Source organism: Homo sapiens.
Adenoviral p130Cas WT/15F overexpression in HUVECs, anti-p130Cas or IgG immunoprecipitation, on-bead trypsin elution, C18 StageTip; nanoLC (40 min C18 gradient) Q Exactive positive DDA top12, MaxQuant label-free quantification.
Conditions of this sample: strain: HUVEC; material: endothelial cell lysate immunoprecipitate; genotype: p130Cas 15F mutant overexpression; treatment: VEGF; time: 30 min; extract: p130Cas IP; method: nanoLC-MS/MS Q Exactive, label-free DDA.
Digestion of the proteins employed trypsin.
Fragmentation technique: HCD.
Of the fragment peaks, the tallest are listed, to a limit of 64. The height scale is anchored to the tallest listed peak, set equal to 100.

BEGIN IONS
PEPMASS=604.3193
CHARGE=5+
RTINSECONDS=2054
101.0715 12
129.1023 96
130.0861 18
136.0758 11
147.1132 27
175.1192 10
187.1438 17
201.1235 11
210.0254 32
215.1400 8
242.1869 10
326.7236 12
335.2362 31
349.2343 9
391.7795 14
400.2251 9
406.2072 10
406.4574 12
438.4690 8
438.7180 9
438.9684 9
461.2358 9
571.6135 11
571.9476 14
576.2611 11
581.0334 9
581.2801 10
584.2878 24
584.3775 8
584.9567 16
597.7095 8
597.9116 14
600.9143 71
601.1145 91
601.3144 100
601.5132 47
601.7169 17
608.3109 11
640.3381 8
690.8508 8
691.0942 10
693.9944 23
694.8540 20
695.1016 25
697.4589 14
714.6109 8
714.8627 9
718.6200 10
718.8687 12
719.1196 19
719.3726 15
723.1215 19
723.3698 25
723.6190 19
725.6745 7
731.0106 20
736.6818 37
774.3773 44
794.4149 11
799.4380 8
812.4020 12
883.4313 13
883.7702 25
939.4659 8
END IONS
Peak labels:
parent-NH3^5 2nd isotope: 601.3144
y1-H2O: 129.1023
parent-NH3^5 isotope: 601.1145
parent-NH3^5: 600.9143
parent-NH3^5 3rd isotope: 601.5132
y19^3: 774.3773
y18^3: 736.6818
y1: 147.1132
y22^3 isotope: 883.7702
y14^3: 584.2878
y17^3: 693.9944
y1-NH3: 130.0861
b6: 697.4589
y22^3: 883.4313
imm Q: 101.0715
y5: 576.2611
imm Y: 136.0758
b2: 242.1869
y4: 461.2358
b6^2: 349.2343
b5: 584.3775
Best match: KLKDVLLQVDDERRNAEQYKDQADK
Estimated probability: 0.90
Formula: C128H213N39O45
Cleavages seen: 10 of 24
From protein: Myosin-9 (MYH9, P35579)
Protein's organism: Homo sapiens
Precursor neutral mass: 3016.560 Da
Stretches of unproven order: K1-L2, D4-V5, V9-D11, E12-K20, Q22-D24